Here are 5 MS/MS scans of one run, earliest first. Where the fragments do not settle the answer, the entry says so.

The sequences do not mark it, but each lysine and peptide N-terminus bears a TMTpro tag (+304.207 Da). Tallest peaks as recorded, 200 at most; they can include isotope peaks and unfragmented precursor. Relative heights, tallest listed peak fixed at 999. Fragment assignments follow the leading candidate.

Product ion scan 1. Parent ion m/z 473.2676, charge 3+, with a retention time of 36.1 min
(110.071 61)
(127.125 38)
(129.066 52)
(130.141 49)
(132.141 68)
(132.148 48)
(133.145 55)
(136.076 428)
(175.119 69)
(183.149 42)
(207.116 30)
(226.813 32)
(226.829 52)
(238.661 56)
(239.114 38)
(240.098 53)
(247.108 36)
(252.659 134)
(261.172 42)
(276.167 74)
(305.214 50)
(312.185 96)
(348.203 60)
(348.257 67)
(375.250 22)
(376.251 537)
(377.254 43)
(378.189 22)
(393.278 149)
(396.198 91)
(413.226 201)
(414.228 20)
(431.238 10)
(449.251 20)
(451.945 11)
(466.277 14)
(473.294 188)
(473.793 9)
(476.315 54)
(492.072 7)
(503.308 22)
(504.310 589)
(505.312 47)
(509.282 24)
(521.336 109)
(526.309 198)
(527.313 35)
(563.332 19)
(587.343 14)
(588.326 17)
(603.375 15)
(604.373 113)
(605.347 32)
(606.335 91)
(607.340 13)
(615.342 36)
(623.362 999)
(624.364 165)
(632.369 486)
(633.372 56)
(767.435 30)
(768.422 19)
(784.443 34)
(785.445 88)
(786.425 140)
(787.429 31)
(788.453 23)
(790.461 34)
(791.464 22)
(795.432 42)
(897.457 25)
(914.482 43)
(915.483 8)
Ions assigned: 175.119: y1, 276.167: y2, 413.226: y3, 207.116: y3++, 526.309: y4, 623.362: y5, 312.185: y5++, 786.425: y6, 914.482: y7, 376.251: b1, 504.310: b2, 632.369: b3, 795.432: b4, 396.198: y3-NH3, 509.282: y4-NH3, 605.347: y5-H2O, 606.335: y5-NH3, 768.422: y6-H2O, 897.457: y7-NH3, 615.342: b3-NH3, 348.257: a1, 476.315: a2, 604.373: a3, 767.435: a4, 239.114: internal HT, 348.203: internal PLH, 449.251: internal PLHT, 110.071: imm(H), 136.076: imm(Y), 305.214: tag ion, 127.125: reporter ion, 130.141: reporter ion, 132.141: reporter ion, 132.148: reporter ion, 133.145: reporter ion, 377.254: b1 isotope, 414.228: y3 isotope, 505.312: b2 isotope, 527.313: y4 isotope, 607.340: y5-NH3 isotope, 624.364: y5 isotope, 633.372: b3 isotope, 787.429: y6 isotope, 915.483: y7 isotope
Candidates:
1) AQQYPLHTR | 99%
PTMs: only the fixed ones
Chemical formula: C57[13C]7H101N17[15N]2O17
Measured neutral mass: 1416.781 Da

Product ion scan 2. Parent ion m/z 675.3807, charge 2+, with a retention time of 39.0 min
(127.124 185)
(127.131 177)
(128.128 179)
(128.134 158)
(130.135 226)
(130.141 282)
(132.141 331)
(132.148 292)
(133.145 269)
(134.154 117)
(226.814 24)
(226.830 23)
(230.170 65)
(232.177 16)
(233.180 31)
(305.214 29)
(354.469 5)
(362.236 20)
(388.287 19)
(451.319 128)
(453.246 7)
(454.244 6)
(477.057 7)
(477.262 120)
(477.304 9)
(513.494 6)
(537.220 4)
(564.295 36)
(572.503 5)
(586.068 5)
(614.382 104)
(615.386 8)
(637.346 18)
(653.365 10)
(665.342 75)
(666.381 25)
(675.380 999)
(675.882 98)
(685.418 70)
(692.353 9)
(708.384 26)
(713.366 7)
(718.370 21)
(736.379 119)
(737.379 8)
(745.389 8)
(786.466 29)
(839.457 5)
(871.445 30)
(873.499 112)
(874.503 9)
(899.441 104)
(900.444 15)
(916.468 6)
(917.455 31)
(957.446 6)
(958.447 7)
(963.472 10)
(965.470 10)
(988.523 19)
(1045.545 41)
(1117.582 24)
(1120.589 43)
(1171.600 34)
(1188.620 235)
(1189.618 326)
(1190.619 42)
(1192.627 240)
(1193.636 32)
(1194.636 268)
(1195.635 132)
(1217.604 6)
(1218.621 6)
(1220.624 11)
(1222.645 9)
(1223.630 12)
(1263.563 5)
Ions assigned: 451.319: y1, 614.382: y2, 685.418: y3, 786.466: y4, 873.499: y5, 988.523: y6, 362.236: b1, 477.262: b2, 564.295: b3, 665.342: b4, 736.379: b5, 899.441: b6, 718.370: b5-H2O, 637.346: a4, 708.384: a5, 871.445: a6, 666.381: precursor-H2O++, 675.380: precursor++, 305.214: tag ion, 127.124: reporter ion, 127.131: reporter ion, 128.128: reporter ion, 128.134: reporter ion, 130.135: reporter ion, 130.141: reporter ion, 132.141: reporter ion, 132.148: reporter ion, 133.145: reporter ion, 134.154: reporter ion, 615.386: y2 isotope, 675.882: precursor++ isotope, 737.379: b5 isotope, 874.503: y5 isotope, 900.444: b6 isotope
Candidates:
1) GDSTAYK | 99%
PTMs: only the fixed ones
Chemical formula: C47[13C]14H98N10[15N]4O19
Measured neutral mass: 1348.747 Da

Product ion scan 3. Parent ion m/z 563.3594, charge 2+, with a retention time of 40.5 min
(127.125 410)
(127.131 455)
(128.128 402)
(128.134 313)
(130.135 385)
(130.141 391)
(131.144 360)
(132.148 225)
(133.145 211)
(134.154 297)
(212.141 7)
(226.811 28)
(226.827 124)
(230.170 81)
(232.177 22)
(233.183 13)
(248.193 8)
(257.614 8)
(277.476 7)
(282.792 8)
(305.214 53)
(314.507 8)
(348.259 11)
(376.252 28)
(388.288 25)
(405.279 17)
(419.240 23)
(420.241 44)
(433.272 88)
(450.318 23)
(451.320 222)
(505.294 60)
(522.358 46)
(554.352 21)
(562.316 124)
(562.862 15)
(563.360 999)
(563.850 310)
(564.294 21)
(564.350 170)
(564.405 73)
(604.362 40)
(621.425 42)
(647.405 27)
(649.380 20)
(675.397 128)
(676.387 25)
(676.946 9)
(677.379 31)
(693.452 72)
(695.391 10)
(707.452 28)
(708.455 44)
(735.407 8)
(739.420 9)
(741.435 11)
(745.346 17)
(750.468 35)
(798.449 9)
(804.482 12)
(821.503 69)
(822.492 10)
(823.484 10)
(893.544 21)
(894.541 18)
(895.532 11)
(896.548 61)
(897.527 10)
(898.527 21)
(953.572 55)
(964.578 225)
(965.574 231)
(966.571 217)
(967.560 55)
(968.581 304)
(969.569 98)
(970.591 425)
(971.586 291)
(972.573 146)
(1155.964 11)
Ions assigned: no assignments
Candidates: unassigned
Measured neutral mass: 1124.704 Da

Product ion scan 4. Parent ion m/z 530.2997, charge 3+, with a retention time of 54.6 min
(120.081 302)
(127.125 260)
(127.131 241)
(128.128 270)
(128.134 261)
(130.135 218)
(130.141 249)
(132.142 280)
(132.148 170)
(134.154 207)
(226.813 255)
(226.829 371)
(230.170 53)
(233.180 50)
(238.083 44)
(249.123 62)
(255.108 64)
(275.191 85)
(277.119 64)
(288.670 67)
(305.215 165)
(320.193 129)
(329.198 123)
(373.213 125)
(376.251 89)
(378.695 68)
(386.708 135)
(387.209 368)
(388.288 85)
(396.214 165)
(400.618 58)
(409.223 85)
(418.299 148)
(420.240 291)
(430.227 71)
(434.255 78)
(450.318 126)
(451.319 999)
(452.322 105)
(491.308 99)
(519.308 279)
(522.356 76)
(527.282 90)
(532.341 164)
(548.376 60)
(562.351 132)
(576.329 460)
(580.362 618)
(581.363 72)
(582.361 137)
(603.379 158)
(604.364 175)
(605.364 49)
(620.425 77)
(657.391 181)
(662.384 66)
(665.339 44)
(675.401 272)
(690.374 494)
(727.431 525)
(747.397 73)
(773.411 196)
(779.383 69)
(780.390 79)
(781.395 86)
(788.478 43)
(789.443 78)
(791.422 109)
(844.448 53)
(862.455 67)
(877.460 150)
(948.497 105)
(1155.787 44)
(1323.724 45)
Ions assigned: 451.319: y1, 580.362: y2, 727.431: y3, 420.240: b1, 519.308: b2, 576.329: b3, 690.374: b4, 791.422: b5, 862.455: b6, 562.351: y2-H2O, 527.282: y7-NH3++, 773.411: b5-H2O, 844.448: b6-H2O, 491.308: a2, 249.123: internal FE-CO, 277.119: internal FE, 120.081: imm(F), 305.215: tag ion, 127.125: reporter ion, 127.131: reporter ion, 128.128: reporter ion, 128.134: reporter ion, 130.135: reporter ion, 130.141: reporter ion, 132.142: reporter ion, 132.148: reporter ion, 134.154: reporter ion, 452.322: y1 isotope, 581.363: y2 isotope
Candidates:
1) DVGNTAFEK | 99%
PTMs: only the fixed ones
Chemical formula: C58[13C]14H115N13[15N]4O22
Measured neutral mass: 1587.877 Da

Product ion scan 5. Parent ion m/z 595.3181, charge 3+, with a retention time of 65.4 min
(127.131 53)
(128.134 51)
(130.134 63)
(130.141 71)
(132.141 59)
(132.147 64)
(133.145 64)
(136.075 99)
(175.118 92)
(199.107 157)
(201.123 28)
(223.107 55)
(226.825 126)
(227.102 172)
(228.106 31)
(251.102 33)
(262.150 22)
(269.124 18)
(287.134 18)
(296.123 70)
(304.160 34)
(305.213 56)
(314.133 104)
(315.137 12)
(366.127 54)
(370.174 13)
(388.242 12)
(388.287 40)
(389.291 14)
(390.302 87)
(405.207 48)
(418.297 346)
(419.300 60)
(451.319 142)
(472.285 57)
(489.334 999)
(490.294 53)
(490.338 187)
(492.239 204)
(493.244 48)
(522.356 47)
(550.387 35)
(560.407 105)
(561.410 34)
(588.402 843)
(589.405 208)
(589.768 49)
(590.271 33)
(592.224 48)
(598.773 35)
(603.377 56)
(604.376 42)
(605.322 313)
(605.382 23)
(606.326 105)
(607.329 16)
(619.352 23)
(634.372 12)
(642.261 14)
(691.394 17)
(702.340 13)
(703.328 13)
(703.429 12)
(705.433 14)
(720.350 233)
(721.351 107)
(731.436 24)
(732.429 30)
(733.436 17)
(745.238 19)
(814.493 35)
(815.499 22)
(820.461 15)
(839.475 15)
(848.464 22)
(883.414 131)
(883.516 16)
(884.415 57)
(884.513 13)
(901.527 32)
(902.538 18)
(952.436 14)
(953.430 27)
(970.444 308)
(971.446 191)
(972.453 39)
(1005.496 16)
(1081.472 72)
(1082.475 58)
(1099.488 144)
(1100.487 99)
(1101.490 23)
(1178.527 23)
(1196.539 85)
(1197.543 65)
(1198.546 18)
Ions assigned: 175.118: y1, 304.160: y2, 405.207: y3, 492.239: y4, 605.322: y5, 720.350: y6, 883.414: y7, 970.444: y8, 1099.488: y9, 1196.539: y10, 598.773: y10++, 418.297: b1, 489.334: b2, 588.402: b3, 814.493: b5, 901.527: b6, 287.134: y2-NH3, 702.340: y6-H2O, 703.328: y6-NH3, 952.436: y8-H2O, 1081.472: y9-H2O, 1178.527: y10-H2O, 589.768: y10-H2O++, 883.516: b6-H2O, 390.302: a1, 560.407: a3, 199.107: internal PE-CO, 201.123: internal IS, 223.107: internal SY-CO, 227.102: internal PE, 251.102: internal SY, 296.123: internal PES-H2O, 314.133: internal PES, 366.127: internal SYD, 592.224: internal PESYD, 136.075: imm(Y), 305.213: tag ion, 127.131: reporter ion, 128.134: reporter ion, 130.134: reporter ion, 130.141: reporter ion, 132.141: reporter ion, 132.147: reporter ion, 133.145: reporter ion, 228.106: internal PE isotope, 315.137: internal PES isotope, 419.300: b1 isotope, 490.338: b2 isotope, 493.244: y4 isotope, 561.410: a3 isotope, 589.405: b3 isotope, 590.271: y10-H2O++ isotope, 606.326: y5 isotope, 607.329: y5 2nd isotope, 721.351: y6 isotope, 815.499: b5 isotope, 884.415: y7 isotope, 884.513: b6-H2O isotope, 902.538: b6 isotope, 971.446: y8 isotope, 972.453: y8 2nd isotope, 1082.475: y9-H2O isotope, 1100.487: y9 isotope, 1101.490: y9 2nd isotope, 1197.543: y10 isotope, 1198.546: y10 2nd isotope
Candidates:
1) IAVPESYDISTER | 99%
PTMs: only the fixed ones
Chemical formula: C72[13C]7H127N17[15N]2O27
Measured neutral mass: 1782.932 Da

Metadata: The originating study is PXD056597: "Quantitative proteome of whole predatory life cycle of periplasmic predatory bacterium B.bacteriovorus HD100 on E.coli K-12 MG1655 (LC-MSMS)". This one is from Bdellovibrio bacteriovorus HD100. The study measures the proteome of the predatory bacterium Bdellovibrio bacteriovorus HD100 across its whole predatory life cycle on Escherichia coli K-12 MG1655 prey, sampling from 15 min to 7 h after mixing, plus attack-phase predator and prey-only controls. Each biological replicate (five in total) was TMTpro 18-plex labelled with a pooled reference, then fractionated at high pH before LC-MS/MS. Conditions of this sample: strain: HD100 and K-12 MG1655; material: cell pellet; genotype: wild type; medium: Ca/HEPES buffer. Protease: trypsin. MS used: Orbitrap Fusion Lumos.